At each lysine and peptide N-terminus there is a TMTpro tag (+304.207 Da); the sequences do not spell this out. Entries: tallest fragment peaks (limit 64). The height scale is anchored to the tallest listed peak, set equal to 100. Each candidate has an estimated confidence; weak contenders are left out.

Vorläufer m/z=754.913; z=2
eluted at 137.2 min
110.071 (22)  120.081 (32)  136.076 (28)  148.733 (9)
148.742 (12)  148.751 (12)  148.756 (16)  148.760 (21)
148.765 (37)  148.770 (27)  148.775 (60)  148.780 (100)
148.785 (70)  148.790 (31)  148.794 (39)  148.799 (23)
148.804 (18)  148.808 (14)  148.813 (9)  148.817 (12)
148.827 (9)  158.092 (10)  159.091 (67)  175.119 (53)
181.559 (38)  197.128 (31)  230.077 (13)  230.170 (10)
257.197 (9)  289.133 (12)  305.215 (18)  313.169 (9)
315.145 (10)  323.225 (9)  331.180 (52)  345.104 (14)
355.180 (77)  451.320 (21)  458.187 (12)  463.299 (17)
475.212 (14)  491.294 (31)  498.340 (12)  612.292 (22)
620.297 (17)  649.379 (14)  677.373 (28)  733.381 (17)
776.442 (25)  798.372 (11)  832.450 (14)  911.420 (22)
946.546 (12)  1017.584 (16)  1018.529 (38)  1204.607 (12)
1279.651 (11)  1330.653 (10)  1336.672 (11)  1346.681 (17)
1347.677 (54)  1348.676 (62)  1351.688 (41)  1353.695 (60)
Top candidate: WWVLGAWMR
Confidence in the match: 99%
PTMs: only the fixed ones
Elemental formula: C68[13C]7H106N16[15N]2O13S
Explained intensity: 25%
Bond coverage: 7 of 8
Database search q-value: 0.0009
Protein: Mitochondrial import inner membrane translocase subunit Tim29 (TIMM29, Q9BSF4)
Taxon: Homo sapiens
Neutral mass: 1507.811 Da
Order not shown by the fragments: W7-M8
Annotation:
mz,ion
158.092,y1-NH3
159.091,immonium W
175.119,y1
289.133,y2-NH3
305.215,whole tag
315.145,internal-GAW
463.299,a1
475.212,y3-NH3
491.294,b1
620.297,y5
649.379,a2
677.373,b2
733.381,y6
776.442,b3
832.450,y7
946.546,b5
1017.584,b6
1018.529,y8

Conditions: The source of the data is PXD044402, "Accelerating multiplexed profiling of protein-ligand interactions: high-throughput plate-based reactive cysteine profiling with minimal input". Sample from Homo sapiens. Sample conditions: strain: HEK293T; material: cell lysate; extract: DBIA-labelled cysteine peptides, streptavidin enrichment. Proteolysis: trypsin. The instrument in this experiment was Orbitrap Eclipse; ions were fragmented by HCD.